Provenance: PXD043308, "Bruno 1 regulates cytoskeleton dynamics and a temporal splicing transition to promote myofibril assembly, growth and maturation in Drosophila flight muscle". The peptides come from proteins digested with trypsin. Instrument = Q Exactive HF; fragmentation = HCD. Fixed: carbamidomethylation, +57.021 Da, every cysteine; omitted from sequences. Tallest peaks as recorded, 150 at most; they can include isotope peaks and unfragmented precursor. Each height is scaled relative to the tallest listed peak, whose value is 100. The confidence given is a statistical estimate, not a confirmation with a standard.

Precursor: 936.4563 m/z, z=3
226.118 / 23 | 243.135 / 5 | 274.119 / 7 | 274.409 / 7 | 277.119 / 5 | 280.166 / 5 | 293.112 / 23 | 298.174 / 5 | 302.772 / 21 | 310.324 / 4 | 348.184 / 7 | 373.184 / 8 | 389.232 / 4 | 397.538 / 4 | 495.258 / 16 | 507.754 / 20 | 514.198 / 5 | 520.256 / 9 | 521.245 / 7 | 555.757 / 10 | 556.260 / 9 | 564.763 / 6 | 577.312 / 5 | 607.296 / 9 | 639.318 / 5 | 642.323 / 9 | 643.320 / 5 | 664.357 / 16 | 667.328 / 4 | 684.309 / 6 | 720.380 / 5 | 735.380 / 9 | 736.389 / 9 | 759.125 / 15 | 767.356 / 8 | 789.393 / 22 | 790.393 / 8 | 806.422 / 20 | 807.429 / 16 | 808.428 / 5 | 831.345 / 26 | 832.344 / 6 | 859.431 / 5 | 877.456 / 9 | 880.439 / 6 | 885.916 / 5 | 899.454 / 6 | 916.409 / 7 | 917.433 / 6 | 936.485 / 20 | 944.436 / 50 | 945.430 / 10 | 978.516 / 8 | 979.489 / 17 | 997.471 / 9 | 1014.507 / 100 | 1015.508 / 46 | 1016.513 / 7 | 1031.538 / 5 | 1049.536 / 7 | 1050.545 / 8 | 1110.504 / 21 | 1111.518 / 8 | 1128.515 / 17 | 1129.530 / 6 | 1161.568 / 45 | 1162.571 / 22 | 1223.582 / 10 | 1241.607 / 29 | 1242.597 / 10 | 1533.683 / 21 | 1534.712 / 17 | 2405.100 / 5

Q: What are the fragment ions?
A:
ion	m/z
y3	348.18
y4	495.26
y5	642.32
y6	789.39
y8	1014.51
y8++	507.75
y9	1161.57
b4	514.20
b6	684.31
b7	831.35
b8	944.44
b9++	521.25
b10	1128.52
b10++	564.76
b11	1241.61
b13	1533.68
b13++	767.36
y7-H2O	899.45
y8-NH3	997.47
b10-H2O	1110.50
b10-H2O++	555.76
b11-H2O	1223.58
internal PQ	226.12
internal EI	243.14
internal LPS-H2O	280.17
internal YE	293.11
internal LPS	298.17
internal FPQ	373.18
internal FPQF	520.26
internal FFFN	556.26
internal PQFFF	667.33
y5 iso1	643.32
y6 iso1	790.39
b7 iso1	832.34
y8 iso1	1015.51
y8 iso2	1016.51
y9 iso1	1162.57

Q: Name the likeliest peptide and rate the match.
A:
  NDFHGLM[+15.9949]LPSIYEIFPQFFFNSK | 99%

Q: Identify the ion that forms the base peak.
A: The ion y8 accounts for m/z 1014.507: the last 8 residues (PQFFFNSK), charge 1+.

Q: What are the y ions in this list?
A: y3, y4, y5, y6, y8 and y9.

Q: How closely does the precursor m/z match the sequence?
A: The expected m/z is 936.4561, making the error +0.2 ppm.

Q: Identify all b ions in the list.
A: b4, b6, b7, b8, b9, b10, b11 and b13.